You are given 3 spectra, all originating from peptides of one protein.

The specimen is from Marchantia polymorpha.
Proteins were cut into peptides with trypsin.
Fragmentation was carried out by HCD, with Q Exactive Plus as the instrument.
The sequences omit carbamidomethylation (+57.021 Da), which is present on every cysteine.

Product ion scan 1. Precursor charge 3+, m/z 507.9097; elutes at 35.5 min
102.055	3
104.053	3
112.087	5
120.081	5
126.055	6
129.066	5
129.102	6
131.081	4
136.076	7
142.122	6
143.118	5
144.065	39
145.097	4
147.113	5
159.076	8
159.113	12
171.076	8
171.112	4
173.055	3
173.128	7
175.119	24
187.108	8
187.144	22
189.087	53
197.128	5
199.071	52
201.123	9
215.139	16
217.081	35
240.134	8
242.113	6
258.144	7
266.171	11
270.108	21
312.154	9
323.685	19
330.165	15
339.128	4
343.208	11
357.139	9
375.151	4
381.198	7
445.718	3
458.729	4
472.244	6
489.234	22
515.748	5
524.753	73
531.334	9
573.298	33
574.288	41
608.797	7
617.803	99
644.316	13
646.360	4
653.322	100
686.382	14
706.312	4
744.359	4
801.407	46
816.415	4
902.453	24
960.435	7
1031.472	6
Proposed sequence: DTASVASEDDLSRR
Confidence: very high
Close rivals: none found
Peak identities:
Imm-E	102.055
Imm-R-NH3	112.087
int(AS-CO)	131.081
int(VA-CO)	143.118
int(AS)	159.076
int(SV-CO)	159.113
int(VA)	171.112
int(LS-CO)	173.128
y1+	175.119
int(SV)	187.108
a2+	189.087
b2-H2O+	199.071
int(LS)	201.123
b2+	217.081
int(ASV-H2O)	240.134
int(ASV)	258.144
y4++	266.171
b3-H2O+	270.108
y5++	323.685
b4-H2O+	357.139
b4+	375.151
y6++	381.198
y7++	445.718
y8++	489.234
y9-H2O++	515.748
y9++	524.753
y4+	531.334
y10++	574.288
y11-H2O++	608.797
y11++	617.803
y12-H2O++	644.316
y5+	646.360
y12++	653.322
y6-NH3+	744.359
y8-NH3+	960.435
y9-NH3+	1031.472

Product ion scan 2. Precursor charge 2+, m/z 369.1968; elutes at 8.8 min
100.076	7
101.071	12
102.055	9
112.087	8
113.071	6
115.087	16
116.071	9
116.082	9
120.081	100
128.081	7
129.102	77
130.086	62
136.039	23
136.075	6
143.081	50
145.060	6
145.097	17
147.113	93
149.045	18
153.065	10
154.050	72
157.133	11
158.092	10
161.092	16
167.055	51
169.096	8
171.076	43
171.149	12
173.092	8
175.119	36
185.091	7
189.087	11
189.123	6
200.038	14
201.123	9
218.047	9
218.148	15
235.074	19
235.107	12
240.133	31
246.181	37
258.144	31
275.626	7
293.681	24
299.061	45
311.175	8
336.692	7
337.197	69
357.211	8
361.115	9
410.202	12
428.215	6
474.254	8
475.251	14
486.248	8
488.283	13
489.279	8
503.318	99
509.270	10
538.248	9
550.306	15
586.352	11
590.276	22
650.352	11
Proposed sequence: SM[+15.9949]GSIVK
Confidence: very high
Close rivals: none found
Peak identities:
y1-H2O+	129.102
y1-NH3+	130.086
y1+	147.113
b2-CH4SO+	171.076
b2+	235.074
int(GSI-H2O)	240.133
y2+	246.181
int(GSI)	258.144
precursor-CH4SO++	337.197
int(GSIV)	357.211
b4-H2O+	361.115
b5-CH4SO+	428.215
y5+	503.318
y6-CH4SO+	586.352
y6+	650.352

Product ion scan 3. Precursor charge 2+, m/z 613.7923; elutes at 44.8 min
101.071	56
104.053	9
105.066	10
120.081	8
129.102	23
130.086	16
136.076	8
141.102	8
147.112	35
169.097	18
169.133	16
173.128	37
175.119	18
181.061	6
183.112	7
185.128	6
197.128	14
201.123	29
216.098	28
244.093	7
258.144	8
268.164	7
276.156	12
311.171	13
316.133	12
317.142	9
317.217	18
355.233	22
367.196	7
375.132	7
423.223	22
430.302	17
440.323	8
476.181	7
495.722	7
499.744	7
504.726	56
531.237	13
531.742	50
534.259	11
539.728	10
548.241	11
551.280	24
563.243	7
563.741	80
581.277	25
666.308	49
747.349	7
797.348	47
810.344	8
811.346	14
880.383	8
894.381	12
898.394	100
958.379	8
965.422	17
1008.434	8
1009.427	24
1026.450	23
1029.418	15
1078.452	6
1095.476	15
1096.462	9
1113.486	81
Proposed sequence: ISQTMDQFEK
Confidence: very high
Close rivals: none found
Peak identities:
Imm-Q	101.071
Imm-M	104.053
Imm-F	120.081
y1-H2O+	129.102
y1-NH3+	130.086
y1+	147.112
a2+	173.128
b2-H2O+	183.112
b2+	201.123
int(SQ)	216.098
int(DQ)	244.093
y2-H2O+	258.144
y2+	276.156
b3-H2O+	311.171
int(SQT)	317.142
int(MDQ)	375.132
y3+	423.223
int(QTMD)	476.181
y8-H2O++	504.726
y4-NH3+	534.259
y9-H2O++	548.241
y4+	551.280
y5+	666.308
y6+	797.348
y7-H2O+	880.383
y7+	898.394
y8-NH3+	1009.427
y8+	1026.450
y9-H2O+	1095.476
y9-NH3+	1096.462
y9+	1113.486

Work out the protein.
Uncharacterized protein (Mp_3g15320, A0AAF6B120).

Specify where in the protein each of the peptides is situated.
SMGSIVK (96-102), ISQTMDQFEK (116-125), DTASVASEDDLSRR (185-198).

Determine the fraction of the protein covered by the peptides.
Coverage: 31 of 206 residues, 15%.